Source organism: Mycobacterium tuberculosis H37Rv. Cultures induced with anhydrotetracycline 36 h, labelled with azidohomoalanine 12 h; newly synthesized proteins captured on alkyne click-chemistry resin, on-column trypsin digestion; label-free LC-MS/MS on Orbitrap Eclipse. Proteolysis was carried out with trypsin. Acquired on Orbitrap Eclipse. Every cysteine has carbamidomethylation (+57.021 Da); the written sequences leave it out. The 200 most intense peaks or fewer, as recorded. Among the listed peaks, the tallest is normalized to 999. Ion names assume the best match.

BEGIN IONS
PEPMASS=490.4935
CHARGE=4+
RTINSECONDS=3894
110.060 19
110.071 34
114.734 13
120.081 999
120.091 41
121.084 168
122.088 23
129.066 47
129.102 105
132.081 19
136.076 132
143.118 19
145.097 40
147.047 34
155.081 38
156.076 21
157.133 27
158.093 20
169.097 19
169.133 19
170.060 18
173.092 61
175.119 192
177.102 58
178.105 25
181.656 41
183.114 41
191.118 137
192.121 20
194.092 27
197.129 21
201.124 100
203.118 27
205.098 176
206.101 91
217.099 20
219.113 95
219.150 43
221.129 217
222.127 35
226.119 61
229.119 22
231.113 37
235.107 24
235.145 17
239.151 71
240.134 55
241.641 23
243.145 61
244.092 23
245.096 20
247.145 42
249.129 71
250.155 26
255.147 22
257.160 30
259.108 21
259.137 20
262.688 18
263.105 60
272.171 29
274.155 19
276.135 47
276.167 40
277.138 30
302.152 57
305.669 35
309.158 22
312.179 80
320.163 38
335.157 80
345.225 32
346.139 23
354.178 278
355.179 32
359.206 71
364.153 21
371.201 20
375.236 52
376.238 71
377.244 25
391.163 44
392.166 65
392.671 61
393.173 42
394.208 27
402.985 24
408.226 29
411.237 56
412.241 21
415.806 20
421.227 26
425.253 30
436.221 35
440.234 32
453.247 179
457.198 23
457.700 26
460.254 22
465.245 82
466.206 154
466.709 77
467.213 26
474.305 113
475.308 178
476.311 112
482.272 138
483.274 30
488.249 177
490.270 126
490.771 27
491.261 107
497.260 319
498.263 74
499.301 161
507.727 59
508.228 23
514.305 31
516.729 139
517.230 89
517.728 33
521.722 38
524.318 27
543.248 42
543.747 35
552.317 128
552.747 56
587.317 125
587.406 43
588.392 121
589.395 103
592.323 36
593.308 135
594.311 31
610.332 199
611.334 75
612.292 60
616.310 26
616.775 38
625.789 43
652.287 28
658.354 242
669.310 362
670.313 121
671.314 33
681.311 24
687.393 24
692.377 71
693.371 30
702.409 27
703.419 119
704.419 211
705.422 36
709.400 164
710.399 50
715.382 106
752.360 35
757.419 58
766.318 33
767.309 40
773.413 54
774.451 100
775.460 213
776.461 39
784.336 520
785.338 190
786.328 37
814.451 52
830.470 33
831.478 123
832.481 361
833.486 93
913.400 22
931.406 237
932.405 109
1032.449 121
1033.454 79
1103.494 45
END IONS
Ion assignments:
110.071: H immonium
120.081: b2-H2O(2+)
129.066: internal GA
145.097: internal AT-CO
155.081: internal PG
158.093: y1-NH3
169.097: b3-NH3(2+)
173.092: internal AT
175.119: y1
191.118: internal FA-CO
192.121: internal FA-CO isotope
219.113: internal FA
219.150: internal VF-CO
226.119: internal QP
235.107: internal FD-CO
239.151: b2-H2O
240.134: b2-NH3
241.641: b5(2+)
247.145: internal VF
249.129: y4(2+)
257.160: b2
263.105: internal FD
302.152: internal FAT-H2O
305.669: b6(2+)
312.179: y2
320.163: internal FAT
335.157: y6(2+)
346.139: internal TFD-H2O
354.178: internal QPGA
355.179: internal QPGA isotope
364.153: internal TFD
394.208: b4-NH3
411.237: b4
412.241: b4 isotope
440.234: y3
457.198: y8-H2O(2+)
457.700: y8-H2O(2+) isotope
465.245: b5-NH3
466.206: y8(2+)
466.709: y8(2+) isotope
467.213: y8(2+) 2nd isotope
482.272: b5
483.274: b5 isotope
497.260: y4
498.263: y4 isotope
507.727: y9-H2O(2+)
508.228: y9-H2O(2+) isotope
516.729: y9(2+)
517.230: y9(2+) isotope
517.728: y9(2+) 2nd isotope
543.248: y10-H2O(2+)
543.747: y10-H2O(2+) isotope
592.323: b6-H2O
593.308: b6-NH3
594.311: b6-NH3 isotope
610.332: b6
611.334: b6 isotope
612.292: y5
616.775: y11-H2O(2+)
625.789: y11(2+)
652.287: y6-NH3
669.310: y6
670.313: y6 isotope
671.314: y6 2nd isotope
692.377: b7-NH3
709.400: b7
710.399: b7 isotope
766.318: y7-H2O
767.309: y7-NH3
784.336: y7
785.338: y7 isotope
913.400: y8-H2O
931.406: y8
932.405: y8 isotope
1032.449: y9
1033.454: y9 isotope
1103.494: y10
Call: KQPGAQVFATFDGDGQHR
Confidence in the match: 99%
Other candidates: n/a
Calculated mass: 1957.9395 Da
Precursor error: +2.8 ppm
Intensity explained: 52%
Bonds covered: 15 of 17
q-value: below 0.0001
From protein: Possible transferase (Possibly glycosyltransferase) (Rv3631, O06376)
Protein positions: 85-102
Observed mass: 1957.945 Da
Stretches of unproven order: K1-Q2, P3-G4
Probable second peptide in the scan: VPAGQVYVAVESPR/3 at m/z 491.27, with b2 197.129, y2 272.171, y3 359.206, b5 453.247, y4 488.249, b6 552.317, y5 587.317, y6 658.354, b7 715.382, y7 757.419, b8 814.451